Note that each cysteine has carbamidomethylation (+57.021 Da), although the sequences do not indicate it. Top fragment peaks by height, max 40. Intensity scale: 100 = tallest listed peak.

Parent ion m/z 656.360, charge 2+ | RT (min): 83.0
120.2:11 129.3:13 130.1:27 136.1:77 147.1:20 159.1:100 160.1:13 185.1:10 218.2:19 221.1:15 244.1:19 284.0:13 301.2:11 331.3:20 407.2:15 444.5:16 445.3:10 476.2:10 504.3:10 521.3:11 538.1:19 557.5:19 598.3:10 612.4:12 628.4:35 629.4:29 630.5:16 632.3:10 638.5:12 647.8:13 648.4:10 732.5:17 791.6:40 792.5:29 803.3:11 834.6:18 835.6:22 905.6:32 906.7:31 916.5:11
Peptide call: YGWNYALLLAK
Confidence: 99%
Modified residues: none
Calculated monoisotopic mass: 1310.7023 Da
Explained intensity: 42%
Bonds covered: 9 of 10
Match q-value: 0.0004
Marked peaks:
| m/z | ion |
|---|---|
| 147.1 | y1 |
| 159.1 | immonium W |
| 218.2 | y2 |
| 221.1 | b2 |
| 331.3 | y3 |
| 407.2 | b3 |
| 444.5 | y4 |
| 504.3 | b4-NH3 |
| 521.3 | b4 |
| 557.5 | y5 |
| 628.4 | y6 |
| 791.6 | y7 |
| 905.6 | y8 |

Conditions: The biological material was derived from Methylorubrum extorquens PA1. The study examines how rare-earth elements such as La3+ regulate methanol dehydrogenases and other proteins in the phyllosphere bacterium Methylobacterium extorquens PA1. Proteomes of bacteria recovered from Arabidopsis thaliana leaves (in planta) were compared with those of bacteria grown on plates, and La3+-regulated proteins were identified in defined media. Sample details: strain: PA1; material: bacterial cells. Protease used: trypsin. The instrument was Orbitrap Fusion, and the fragmentation method was HCD. Low-resolution MS/MS; allow 0.5 m/z on fragment masses.